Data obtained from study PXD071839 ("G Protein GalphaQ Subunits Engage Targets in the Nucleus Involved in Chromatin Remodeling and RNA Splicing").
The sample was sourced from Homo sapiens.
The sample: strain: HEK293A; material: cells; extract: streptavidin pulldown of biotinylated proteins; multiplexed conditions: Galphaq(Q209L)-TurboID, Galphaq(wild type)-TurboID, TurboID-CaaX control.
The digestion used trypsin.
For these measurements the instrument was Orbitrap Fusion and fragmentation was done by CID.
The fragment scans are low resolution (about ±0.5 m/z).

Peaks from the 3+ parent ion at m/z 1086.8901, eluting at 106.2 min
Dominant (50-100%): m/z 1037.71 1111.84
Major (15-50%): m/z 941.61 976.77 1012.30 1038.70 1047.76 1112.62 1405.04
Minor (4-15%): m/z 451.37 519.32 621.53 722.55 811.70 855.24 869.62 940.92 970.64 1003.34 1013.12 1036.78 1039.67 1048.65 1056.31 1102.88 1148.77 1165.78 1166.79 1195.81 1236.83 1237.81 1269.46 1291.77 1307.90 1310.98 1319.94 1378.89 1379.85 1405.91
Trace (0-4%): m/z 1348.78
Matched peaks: 451.37 (y1+), 621.53 (y3+), 722.55 (y4+), 869.62 (y5+), 1037.71 (y7+), 519.32 (y7++), 1165.78 (y8+), 1236.83 (y9+), 1307.90 (y10+), 970.64 (b7+), 1291.77 (b10+), 811.70 (b14++), 855.24 (b15++), 976.77 (b18++), 1012.30 (b19++), 1047.76 (b20++), 1111.84 (b21++), 1195.81 (b23++), 1269.46 (b24++), 1319.94 (b25++), 1405.04 (b27++), 1148.77 (y8-NH3+), 1102.88 (b21-H2O++), 940.92 (b17++ or y17++), 1038.70 (y7+ 13C), 1166.79 (y8+ 13C), 1237.81 (y9+ 13C)
Best match: (+304.21)-VVHASGDASYSAGDSGDAAAQPAFTGIK(+304.21)
Confidence: 0.99
Modifications: a TMTpro tag on the N-terminus and a TMTpro tag on K28
Mass error: +1.1 ppm
Bonds covered: 12 of 27
From protein: Band 4.1-like protein 3 (EPB41L3, Q9Y2J2)
Location: 863-890
Organism: Homo sapiens
Observed mass: 3257.648 Da